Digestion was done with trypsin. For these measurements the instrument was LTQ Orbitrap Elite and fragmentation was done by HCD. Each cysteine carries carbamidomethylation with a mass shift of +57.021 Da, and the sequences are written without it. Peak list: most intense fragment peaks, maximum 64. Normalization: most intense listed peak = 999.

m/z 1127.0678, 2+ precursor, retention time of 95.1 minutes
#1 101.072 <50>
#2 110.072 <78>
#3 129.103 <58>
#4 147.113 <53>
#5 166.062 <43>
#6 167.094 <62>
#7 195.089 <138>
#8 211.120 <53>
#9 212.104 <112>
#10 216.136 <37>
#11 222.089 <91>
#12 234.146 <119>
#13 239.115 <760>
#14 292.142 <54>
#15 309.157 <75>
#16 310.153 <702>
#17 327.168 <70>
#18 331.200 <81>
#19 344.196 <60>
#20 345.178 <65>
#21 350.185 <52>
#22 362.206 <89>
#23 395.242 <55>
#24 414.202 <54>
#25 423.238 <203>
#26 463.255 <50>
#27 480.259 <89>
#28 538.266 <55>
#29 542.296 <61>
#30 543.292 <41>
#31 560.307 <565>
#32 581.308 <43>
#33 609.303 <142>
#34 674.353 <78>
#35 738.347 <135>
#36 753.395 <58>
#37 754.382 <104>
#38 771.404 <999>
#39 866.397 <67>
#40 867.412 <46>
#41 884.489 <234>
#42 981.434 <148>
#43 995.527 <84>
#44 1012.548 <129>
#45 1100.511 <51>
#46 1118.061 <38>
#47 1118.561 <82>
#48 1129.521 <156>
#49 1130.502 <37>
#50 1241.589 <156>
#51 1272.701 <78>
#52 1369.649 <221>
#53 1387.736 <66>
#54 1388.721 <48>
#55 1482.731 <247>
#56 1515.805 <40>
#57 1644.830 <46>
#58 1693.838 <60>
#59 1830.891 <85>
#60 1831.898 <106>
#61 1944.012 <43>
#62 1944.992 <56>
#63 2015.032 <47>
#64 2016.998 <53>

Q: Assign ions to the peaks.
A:
771.404: y7
239.115: b2
310.153: b3
560.307: y5
1482.731: b13
884.489: y8
1369.649: b12
423.238: b4
1241.589: b11
981.434: b9
609.303: b6
738.347: b7
1012.548: y9
234.146: y2
212.104: int. PN
1831.898: y16 iso1
754.382: y7-17
362.206: y3
480.259: b5
1830.891: y16
995.527: y9-17
1118.561: precursor-17^2
1272.701: y11
674.353: y6
110.072: imm H
309.157: int. PNP
327.168: int. PTQ
1387.736: y12
345.178: y3-17
542.296: y5-18
1693.838: b15
344.196: y3-18
129.103: y1-18
753.395: y7-18
395.242: a4
538.266: int. PNPTQ
414.202: int. PTQS
292.142: b3-18
211.120: a2
147.113: y1
101.072: imm Q
463.255: y4
2015.032: y18
1644.830: y14
581.308: a6
1118.061: precursor-18^2
216.136: y2-18

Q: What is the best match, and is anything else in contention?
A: THALGEEQDFIQLPNPTQSK
ID confidence: near certain, 99%